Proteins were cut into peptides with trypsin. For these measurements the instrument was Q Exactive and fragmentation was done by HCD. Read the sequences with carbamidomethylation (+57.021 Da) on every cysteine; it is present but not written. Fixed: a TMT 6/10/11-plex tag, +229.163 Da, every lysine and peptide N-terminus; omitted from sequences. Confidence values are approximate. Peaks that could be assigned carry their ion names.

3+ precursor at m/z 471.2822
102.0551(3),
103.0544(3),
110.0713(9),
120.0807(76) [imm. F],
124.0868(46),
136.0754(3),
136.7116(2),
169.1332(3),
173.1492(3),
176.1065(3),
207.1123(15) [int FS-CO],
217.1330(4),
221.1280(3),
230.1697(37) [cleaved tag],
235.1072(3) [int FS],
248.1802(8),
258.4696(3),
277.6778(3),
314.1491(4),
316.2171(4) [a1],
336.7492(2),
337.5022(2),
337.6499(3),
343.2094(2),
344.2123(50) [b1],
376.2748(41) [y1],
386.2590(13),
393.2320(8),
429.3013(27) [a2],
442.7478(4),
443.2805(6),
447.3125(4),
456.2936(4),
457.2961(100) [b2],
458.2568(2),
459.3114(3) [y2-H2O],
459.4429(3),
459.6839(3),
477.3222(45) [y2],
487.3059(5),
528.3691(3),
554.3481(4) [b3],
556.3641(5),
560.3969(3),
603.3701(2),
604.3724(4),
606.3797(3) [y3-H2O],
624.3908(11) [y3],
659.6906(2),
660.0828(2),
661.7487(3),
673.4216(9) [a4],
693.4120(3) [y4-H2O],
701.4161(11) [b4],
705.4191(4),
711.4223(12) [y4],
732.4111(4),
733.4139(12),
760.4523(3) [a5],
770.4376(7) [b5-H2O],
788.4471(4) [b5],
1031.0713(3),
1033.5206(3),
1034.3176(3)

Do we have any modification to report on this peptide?
The answer is no.

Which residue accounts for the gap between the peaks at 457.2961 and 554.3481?
The spacing comes out at 97.0520. That corresponds to proline (P), residue mass 97.0528.

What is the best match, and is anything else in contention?
NLPFSFTK
Assignment confidence: 0.99
Alternatives: none found

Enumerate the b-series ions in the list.
b1, b2, b3, b4 and b5.

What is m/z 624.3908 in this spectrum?
m/z 624.3908: y3, the last 3 residues (FTK), charge 1+.

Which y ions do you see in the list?
y1, y2, y3 and y4.

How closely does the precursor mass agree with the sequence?
The m/z should be 471.2832 in theory, so the error is -2.1 ppm.